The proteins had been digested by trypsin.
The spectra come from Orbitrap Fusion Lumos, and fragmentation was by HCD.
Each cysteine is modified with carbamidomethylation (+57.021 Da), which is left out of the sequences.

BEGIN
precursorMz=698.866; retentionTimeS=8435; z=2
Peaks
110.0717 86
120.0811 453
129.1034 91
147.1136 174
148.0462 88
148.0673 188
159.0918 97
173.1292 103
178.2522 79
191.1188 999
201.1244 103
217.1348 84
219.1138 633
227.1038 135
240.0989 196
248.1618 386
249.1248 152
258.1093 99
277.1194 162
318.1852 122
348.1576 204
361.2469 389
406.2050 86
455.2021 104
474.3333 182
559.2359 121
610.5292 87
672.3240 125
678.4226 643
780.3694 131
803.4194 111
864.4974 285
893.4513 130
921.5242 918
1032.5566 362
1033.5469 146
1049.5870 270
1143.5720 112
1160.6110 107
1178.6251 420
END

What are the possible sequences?
AFEQGWGFILTK (near certain, 99%)

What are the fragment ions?
* 147.1136 = y1
* 248.1618 = y2
* 361.2469 = y3
* 474.3333 = y4
* 678.4226 = y6
* 864.4974 = y7
* 921.5242 = y8
* 1049.5870 = y9
* 1178.6251 = y10
* 219.1138 = b2
* 348.1576 = b3
* 129.1034 = y1-H2O
* 1032.5566 = y9-NH3
* 1160.6110 = y10-H2O
* 191.1188 = a2
* 240.0989 = int. EQ-H2O
* 249.1248 = int. FE-CO
* 258.1093 = int. EQ
* 277.1194 = int. FE
* 318.1852 = int. GFI
* 120.0811 = imm F
* 159.0918 = imm W

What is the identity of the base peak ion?
What appears at m/z 191.1188 is a2, namely the first 2 residues (AF), charge 1+, minus CO.

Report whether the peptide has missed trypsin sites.
Missed cleavages: none.

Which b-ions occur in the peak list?
b2 and b3.

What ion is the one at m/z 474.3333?
mz=474.3333; ion=y4; description=the last 4 residues (ILTK), charge 1+